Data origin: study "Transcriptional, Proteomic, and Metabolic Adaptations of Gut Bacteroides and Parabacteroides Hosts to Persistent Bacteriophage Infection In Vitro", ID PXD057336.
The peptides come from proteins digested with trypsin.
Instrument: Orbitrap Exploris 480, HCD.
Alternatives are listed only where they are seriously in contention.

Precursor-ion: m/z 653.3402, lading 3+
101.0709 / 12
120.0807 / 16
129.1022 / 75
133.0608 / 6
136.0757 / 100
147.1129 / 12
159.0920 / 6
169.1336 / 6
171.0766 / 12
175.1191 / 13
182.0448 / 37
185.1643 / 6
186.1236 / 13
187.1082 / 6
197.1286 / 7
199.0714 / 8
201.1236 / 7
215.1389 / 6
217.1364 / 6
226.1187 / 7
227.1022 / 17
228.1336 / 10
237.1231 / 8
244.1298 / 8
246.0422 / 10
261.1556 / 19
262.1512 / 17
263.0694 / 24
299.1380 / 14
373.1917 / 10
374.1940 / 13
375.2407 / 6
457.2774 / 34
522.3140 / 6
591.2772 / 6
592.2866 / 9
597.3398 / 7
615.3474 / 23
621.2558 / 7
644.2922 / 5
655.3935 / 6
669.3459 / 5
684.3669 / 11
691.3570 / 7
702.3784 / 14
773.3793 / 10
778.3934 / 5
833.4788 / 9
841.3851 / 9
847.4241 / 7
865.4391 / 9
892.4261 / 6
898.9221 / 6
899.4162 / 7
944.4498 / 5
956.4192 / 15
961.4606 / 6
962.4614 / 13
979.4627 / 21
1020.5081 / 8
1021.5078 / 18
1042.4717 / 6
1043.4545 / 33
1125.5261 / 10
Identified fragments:
147.1129,y_1
261.1556,y_2
457.2774,y_4
615.3474,y_6
702.3784,y_7
865.4391,y_8
962.4614,y_9
1125.5261,y_10
833.4788,b_7
129.1022,y_1-H2O
244.1298,y_2-NH3
597.3398,y_6-H2O
684.3669,y_7-H2O
847.4241,y_8-H2O
944.4498,y_9-H2O
136.0757,imm(Y)
Likeliest peptide: LKDVLTYYN[Ammonia-loss]YSGTPVNK
Certainty: 40%
Precursor neutral mass: 1956.999 Da